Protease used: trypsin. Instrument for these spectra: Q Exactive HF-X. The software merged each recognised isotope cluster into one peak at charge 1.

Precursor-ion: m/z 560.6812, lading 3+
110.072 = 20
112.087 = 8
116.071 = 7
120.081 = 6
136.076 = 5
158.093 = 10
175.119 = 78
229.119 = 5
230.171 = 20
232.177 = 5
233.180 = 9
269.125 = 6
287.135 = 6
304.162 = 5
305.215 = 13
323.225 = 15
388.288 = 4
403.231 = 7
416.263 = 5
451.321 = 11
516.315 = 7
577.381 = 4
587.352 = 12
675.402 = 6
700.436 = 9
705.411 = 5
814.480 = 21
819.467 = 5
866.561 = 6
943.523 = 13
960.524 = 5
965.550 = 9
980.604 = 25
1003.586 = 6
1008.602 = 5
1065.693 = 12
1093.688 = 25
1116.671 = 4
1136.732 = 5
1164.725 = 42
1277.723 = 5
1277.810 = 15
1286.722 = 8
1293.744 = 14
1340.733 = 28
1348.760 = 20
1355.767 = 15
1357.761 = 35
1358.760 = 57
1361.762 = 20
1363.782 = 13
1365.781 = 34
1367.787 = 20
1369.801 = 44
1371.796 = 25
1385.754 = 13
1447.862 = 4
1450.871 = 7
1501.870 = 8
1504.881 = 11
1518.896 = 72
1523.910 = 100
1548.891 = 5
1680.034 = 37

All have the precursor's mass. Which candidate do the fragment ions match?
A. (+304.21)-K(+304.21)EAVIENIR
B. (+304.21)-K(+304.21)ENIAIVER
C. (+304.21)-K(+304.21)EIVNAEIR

Choice B ((+304.21)-K(+304.21)ENIAIVER). b and y ions with a match: 4 for A, 13 for B and 4 for C.

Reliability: very high
Fragment ions: y1+ = 175.119 | b5+ = 1164.725 | precursor+ = 1680.034 | b3+ = 980.604 | b4+ = 1093.688 | y7+ = 814.480 | b6+ = 1277.810 | y8+ = 943.523 | whole tag = 305.215 | y5+ = 587.352 | a4+ = 1065.693 | y1-NH3+ = 158.093 | y6+ = 700.436 | R-NH3 immonium = 112.087 | y3+ = 403.231 | y4+ = 516.315 | y2-NH3+ = 287.135 | b2+ = 866.561 | y2+ = 304.162 | a5+ = 1136.732